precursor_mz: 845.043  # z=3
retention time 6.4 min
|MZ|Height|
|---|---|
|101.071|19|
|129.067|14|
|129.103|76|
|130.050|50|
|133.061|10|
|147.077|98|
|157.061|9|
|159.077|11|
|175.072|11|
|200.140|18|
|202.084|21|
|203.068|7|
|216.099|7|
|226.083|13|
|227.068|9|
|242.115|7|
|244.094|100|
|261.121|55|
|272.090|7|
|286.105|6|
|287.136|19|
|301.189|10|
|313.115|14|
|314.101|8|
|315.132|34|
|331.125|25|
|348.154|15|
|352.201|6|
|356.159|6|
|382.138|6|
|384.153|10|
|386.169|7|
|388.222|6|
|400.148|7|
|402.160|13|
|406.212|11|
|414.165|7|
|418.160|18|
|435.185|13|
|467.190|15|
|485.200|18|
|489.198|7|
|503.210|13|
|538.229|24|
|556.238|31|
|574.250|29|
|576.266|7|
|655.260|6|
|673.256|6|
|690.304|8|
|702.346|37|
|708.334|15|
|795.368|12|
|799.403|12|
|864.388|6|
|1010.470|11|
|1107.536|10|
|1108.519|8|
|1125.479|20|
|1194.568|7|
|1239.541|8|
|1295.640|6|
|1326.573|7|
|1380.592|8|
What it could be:
1. AGDASTAKPPPNSTNSSGADNSASSNQ, probability 99%
Modifications: none; Explained intensity: 69%; Bonds covered: 15 of 26; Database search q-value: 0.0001; Protein match: Mitochondrial import inner membrane translocase subunit TIM16 (PAM16, P42949); Protein's organism: Saccharomyces cerevisiae
Annotation: 101.071 a2, 129.067 b2, 130.050 y1-NH3, 147.077 y1, 157.061 internal SS-H2O, 159.077 internal AS, 175.072 internal SS, 200.140 internal AK, 202.084 internal NS, 216.099 a3, 226.083 b3-H2O, 244.094 b3, 261.121 y2, 287.136 a4, 301.189 internal TAK, 315.132 b4, 331.125 y3-NH3, 348.154 y3, 384.153 b5-H2O, 388.222 internal STAK, 402.160 b5, 406.212 internal PPPN, 418.160 y4-NH3, 435.185 y4, 485.200 b6-H2O, 489.198 y5-NH3, 503.210 b6, 556.238 b7-H2O, 574.250 b7, 702.346 b8, 799.403 b9, 1107.536 b12, 1194.568 b13, 1295.640 b14

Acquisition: Species sampled: Saccharomyces cerevisiae. Recorded for this sample: material: mitochondria; genotype: fmp40 deletion; method: Orbitrap Exploris 480, DDA positive mode. Proteins were proteolysed with trypsin. Fragmentation = HCD.